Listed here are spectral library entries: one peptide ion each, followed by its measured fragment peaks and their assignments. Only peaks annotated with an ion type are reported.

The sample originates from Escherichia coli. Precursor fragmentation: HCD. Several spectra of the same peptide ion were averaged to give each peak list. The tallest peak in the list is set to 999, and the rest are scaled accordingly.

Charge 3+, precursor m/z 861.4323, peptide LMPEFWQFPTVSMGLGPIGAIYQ
101.072 | 76 immonium Q / 102.055 | 45 immonium E / 104.053 | 141 immonium M
120.081 | 254 immonium F / 127.087 | 38 int(GP-CO) / 130.050 | 488 y1-NH3
136.076 | 505 immonium Y / 147.077 | 999 y1 / 155.082 | 94 int(GP)
159.092 | 70 immonium W / 181.098 | 113 int(PT-H2O) / 183.150 | 272 int(PI-CO)
185.129 | 37 int(AI) / 199.108 | 93 int(PT) / 201.124 | 42 int(TV)
211.144 | 92 int(PI) / 217.137 | 232 a2 / 219.080 | 56 int(SM)
227.103 | 224 int(PE) / 228.135 | 65 int(GLG) / 245.132 | 114 b2
276.102 | 75 int(SMG) / 292.130 | 37 y2-H2O / 293.114 | 120 y2-NH3
310.140 | 843 y2 / 315.146 | 55 int(WQ) / 328.166 | 39 int(FPT-H2O)
339.203 | 290 int(PIGA) / 346.177 | 51 int(FPT) / 374.172 | 266 int(PEF)
385.209 | 50 int(PTVS) / 405.214 | 63 y3-H2O / 423.224 | 38 y3
452.288 | 138 int(PIGAI) / 551.285 | 36 y5 / 560.250 | 99 int(PEFW)
573.271 | 57 int(PTVSMG) / 615.352 | 52 int(PIGAIY) / 618.296 | 59 b5
688.310 | 243 int(PEFWQ) / 761.422 | 134 y7 / 804.377 | 82 b6
818.443 | 117 y8 / 932.435 | 124 b7 / 1079.504 | 176 b8
1376.674 | 43 b11
Certainty: very strong, 99%

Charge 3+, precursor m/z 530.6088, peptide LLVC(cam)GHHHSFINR
110.072 | 392 immonium H / 120.081 | 139 immonium F / 133.043 | 453 immonium C(cam)
175.119 | 240 y1 / 185.165 | 138 int(LV-CO) / 199.181 | 87 a2
213.160 | 63 int(LV) / 227.176 | 74 b2 / 275.125 | 91 int(HH)
289.162 | 94 y2 / 355.116 | 124 int(C(cam)GH) / 378.200 | 50 y6-H2O 2+
387.206 | 131 y6 2+ / 402.246 | 104 y3 / 422.197 | 119 y10 3+
454.187 | 56 int(VC(cam)GH) / 455.217 | 106 y11 3+ / 455.735 | 181 y7 2+
492.178 | 57 int(C(cam)GHH) / 492.910 | 83 y12 3+ / 524.266 | 191 y8 2+
549.315 | 170 y4 / 552.775 | 227 y9 2+ / 623.786 | 167 y10-H2O 2+
624.281 | 229 y10-NH3 2+ / 632.791 | 999 y10 2+ / 636.348 | 488 y5
673.806 | 98 y11-NH3 2+ / 682.325 | 891 y11 2+ / 729.857 | 73 y12-H2O 2+
738.866 | 412 y12 2+ / 755.396 | 47 y6-H2O / 773.405 | 462 y6
795.409 | 144 precursor 2+ / 910.461 | 320 y7
Certainty: very strong, 99%

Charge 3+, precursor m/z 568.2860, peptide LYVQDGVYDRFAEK
120.081 | 203 immonium F / 129.102 | 275 y1-H2O / 130.086 | 133 y1-NH3
136.076 | 999 immonium Y / 147.113 | 182 y1 / 228.134 | 131 int(VQ)
244.093 | 79 int(QD) / 249.160 | 730 a2 / 258.145 | 67 y2-H2O
276.155 | 41 y2 / 277.155 | 281 b2 / 343.161 | 58 int(VQD)
542.774 | 104 y9 2+ / 600.287 | 84 y10 2+ / 650.360 | 81 y5
655.310 | 73 y11-H2O 2+ / 655.806 | 160 y11-NH3 2+ / 664.316 | 97 y11 2+
713.851 | 200 y12 2+ / 765.388 | 52 y6 / 795.381 | 84 y13 2+
910.437 | 33 y7-H2O / 928.451 | 166 y7 / 1084.541 | 126 y9
1199.567 | 185 y10
Certainty: very strong, 99%

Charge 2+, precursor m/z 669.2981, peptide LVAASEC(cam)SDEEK
129.103 | 354 y1-H2O / 130.087 | 139 y1-NH3 / 133.043 | 74 immonium C(cam)
147.113 | 222 y1 / 185.165 | 999 a2 / 213.160 | 632 b2
276.157 | 54 y2 / 284.198 | 226 b3 / 329.183 | 50 int(VAAS)
387.189 | 58 y3-H2O / 405.200 | 74 y3 / 520.229 | 72 y4
607.257 | 99 y5 / 767.289 | 209 y6 / 896.339 | 108 y7
983.359 | 317 y8 / 1054.400 | 241 y9 / 1055.418 | 68 y9 13C
1125.441 | 592 y10 / 1224.505 | 84 y11
Certainty: very strong, 99%

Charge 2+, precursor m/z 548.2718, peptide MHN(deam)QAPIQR
84.045 | 111 immonium Q-NH3 / 86.097 | 402 immonium L/I / 101.071 | 120 immonium Q
104.053 | 137 immonium M / 110.071 | 999 immonium H / 158.092 | 65 y1-NH3
175.119 | 324 y1 / 241.111 | 260 a2 / 244.092 | 35 int(N(deam)Q)
253.092 | 161 int(HN(deam)) / 269.106 | 953 b2 / 303.177 | 60 y2
366.124 | 49 b3-H2O / 384.133 | 99 b3 / 482.752 | 215 y8 2+
496.287 | 65 y4-NH3 / 513.314 | 189 y4 / 584.350 | 203 y5
695.386 | 66 y6-NH3 / 712.411 | 425 y6 / 827.437 | 718 y7
Certainty: very strong, 99%